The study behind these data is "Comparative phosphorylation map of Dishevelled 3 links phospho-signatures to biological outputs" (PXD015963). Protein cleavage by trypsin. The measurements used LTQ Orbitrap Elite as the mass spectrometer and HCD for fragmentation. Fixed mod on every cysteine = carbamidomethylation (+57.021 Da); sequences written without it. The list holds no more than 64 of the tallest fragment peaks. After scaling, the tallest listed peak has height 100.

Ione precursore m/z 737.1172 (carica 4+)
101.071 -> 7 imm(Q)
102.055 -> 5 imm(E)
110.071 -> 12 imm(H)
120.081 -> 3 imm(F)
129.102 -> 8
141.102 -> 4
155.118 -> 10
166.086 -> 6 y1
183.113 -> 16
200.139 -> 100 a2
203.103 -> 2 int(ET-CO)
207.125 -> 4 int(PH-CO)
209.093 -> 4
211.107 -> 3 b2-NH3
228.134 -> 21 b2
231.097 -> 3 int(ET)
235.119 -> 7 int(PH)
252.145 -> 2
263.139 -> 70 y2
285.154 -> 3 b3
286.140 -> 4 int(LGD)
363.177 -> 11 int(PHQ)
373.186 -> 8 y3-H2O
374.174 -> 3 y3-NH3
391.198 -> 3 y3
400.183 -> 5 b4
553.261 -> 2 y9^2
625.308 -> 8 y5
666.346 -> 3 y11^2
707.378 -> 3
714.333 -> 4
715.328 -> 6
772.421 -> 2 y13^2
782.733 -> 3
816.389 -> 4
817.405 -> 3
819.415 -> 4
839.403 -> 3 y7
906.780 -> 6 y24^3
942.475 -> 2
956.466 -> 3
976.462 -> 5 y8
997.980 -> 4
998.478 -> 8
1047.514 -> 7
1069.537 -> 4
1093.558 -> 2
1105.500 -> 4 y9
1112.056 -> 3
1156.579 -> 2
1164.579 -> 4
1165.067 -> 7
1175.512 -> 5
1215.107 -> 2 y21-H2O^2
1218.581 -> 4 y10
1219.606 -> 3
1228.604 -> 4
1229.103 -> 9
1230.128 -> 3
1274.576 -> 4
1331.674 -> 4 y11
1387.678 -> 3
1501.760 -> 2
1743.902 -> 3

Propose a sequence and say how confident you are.
NLGDVGEKETETEVLLLEHDVPHQPF (prob. 99%)

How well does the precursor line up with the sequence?
Calculation gives m/z 737.1186, hence an error of -1.9 ppm.

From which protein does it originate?
Exosome complex exonuclease RRP44 (DIS3, Q9Y2L1), residues 419 to 444.